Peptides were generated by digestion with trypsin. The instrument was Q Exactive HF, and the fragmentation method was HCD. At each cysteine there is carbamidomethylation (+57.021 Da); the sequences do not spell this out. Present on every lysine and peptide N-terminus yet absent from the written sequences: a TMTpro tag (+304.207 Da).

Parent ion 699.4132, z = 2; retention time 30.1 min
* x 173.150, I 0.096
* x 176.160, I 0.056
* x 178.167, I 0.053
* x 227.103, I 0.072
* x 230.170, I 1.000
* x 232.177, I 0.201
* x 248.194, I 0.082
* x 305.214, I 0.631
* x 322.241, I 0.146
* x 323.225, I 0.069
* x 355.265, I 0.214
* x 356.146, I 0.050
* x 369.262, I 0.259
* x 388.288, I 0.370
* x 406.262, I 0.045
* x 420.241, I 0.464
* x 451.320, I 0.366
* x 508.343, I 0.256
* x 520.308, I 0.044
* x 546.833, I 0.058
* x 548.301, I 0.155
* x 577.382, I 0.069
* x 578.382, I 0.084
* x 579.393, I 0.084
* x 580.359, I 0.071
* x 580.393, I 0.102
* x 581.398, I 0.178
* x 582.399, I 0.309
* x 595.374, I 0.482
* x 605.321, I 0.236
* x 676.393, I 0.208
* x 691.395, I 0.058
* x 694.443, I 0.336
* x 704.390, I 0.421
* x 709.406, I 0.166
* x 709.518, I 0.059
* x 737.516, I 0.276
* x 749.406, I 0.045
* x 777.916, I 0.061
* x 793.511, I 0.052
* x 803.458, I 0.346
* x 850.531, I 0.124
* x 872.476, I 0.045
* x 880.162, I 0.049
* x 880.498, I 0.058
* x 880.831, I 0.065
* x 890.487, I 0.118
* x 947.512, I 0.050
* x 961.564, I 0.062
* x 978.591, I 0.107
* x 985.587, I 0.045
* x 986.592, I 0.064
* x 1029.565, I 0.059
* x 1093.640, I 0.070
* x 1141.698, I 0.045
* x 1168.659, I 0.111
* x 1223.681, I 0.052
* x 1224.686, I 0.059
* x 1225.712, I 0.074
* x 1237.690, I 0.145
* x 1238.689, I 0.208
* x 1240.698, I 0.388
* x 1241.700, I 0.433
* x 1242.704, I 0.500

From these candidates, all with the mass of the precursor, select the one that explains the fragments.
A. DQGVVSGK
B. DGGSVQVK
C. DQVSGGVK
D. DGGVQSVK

DQGVVSGK, listed as A.

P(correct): 0.99
Ions assigned: [(305.214, "cleaved tag"), (420.241, "b1"), (451.320, "y1"), (508.343, "y2"), (520.308, "a2"), (548.301, "b2"), (595.374, "y3"), (605.321, "b3"), (676.393, "a4"), (694.443, "y4"), (704.390, "b4"), (793.511, "y5"), (803.458, "b5"), (850.531, "y6"), (872.476, "b6-H2O"), (890.487, "b6"), (947.512, "b7"), (961.564, "y7-NH3"), (978.591, "y7")]